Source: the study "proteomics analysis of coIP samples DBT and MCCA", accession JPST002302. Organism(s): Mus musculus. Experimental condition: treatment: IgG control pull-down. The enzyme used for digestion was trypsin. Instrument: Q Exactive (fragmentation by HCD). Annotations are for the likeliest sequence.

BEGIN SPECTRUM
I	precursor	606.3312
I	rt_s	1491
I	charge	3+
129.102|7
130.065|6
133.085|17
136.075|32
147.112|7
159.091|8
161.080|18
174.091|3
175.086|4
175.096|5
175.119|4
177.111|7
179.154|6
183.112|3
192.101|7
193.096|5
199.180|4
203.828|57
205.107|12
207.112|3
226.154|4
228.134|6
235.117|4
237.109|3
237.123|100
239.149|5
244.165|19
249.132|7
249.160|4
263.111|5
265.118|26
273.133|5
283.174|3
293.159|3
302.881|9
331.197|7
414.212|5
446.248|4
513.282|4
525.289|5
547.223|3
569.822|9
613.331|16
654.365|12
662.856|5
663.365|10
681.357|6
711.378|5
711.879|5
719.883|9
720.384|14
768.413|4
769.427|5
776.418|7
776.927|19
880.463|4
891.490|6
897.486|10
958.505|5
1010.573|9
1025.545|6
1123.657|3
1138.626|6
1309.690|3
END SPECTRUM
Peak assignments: 147.112 is y1 | 244.165 is y2 | 331.197 is y3 | 613.331 is y6 | 769.427 is y7 | 897.486 is y8 | 1010.573 is y9 | 1123.657 is y10 | 663.365 is y11 2+ | 720.384 is y12 2+ | 776.927 is y13 2+ | 265.118 is b2 | 129.102 is y1-H2O | 226.154 is y2-H2O | 880.463 is y8-NH3 | 654.365 is y11-H2O 2+ | 711.378 is y12-H2O 2+ | 711.879 is y12-NH3 2+ | 768.413 is y13-NH3 2+ | 237.123 is a2 | 228.134 is internal LN | 136.075 is imm. Y | 159.091 is imm. W
Best candidate: TYLNW[Oxidation]LLQRPGQSPK
Conf.: high, 90%
Modified residues: oxidation on W5
Share of listed intensity explained: 53%
Measured neutral mass: 1815.972 Da